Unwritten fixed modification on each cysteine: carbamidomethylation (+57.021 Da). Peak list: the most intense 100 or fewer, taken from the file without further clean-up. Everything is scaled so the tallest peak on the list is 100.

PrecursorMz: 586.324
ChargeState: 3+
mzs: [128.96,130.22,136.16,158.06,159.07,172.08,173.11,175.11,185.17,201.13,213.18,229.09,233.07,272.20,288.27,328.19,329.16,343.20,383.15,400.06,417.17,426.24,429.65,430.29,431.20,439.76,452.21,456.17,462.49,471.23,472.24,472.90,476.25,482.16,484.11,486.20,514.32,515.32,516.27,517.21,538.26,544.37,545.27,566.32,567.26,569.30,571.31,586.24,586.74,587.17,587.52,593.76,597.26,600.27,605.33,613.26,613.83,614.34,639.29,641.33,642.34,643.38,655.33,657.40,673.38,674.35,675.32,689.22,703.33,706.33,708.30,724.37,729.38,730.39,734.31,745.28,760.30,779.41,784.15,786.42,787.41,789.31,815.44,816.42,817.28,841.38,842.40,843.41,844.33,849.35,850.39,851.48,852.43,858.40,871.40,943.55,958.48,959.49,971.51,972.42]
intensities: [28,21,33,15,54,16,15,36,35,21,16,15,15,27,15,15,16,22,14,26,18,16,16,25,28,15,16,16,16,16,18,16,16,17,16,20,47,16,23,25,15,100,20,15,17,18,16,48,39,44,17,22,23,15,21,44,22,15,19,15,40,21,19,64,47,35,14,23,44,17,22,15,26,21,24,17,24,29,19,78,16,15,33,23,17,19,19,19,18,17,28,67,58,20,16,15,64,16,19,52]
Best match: KVDRETELIENLAAR 99%
Mods: none
Molecular formula: C74H129N23O26
Monoisotopic mass: 1755.9479 Da
Intensity explained: 20%
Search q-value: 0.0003
Source protein: Nitrogenase iron protein (nifH, O34106)
Protein positions: 187-201
Species: Trichodesmium erythraeum
Measured neutral mass: 1755.950 Da
Order taken from the database: K1-D3, R4-T6
Peak identities:
- y5+, 544.37
- y7+, 786.42
- y3++, 159.07
- y6+, 673.38
- y1+, 175.11
- b6+, 729.38
- y4+, 430.29
- b3+, 343.20
- b7+, 858.40
- y5+ isotope, 545.27
- b8++, 486.20
- b8+, 971.51
- b7++, 429.65
- y7+ isotope, 787.41

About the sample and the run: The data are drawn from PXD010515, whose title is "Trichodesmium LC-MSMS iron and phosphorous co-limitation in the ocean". Origin (species): Trichodesmium erythraeum IMS101. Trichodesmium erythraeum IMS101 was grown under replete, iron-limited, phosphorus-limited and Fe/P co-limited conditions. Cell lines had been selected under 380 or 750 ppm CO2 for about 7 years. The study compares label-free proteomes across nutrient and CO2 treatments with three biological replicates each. Conditions of this sample: strain: IMS101. Digestion enzyme: trypsin. Spectra were acquired on Orbitrap Fusion. The fragment scans are low resolution (about ±0.5 m/z).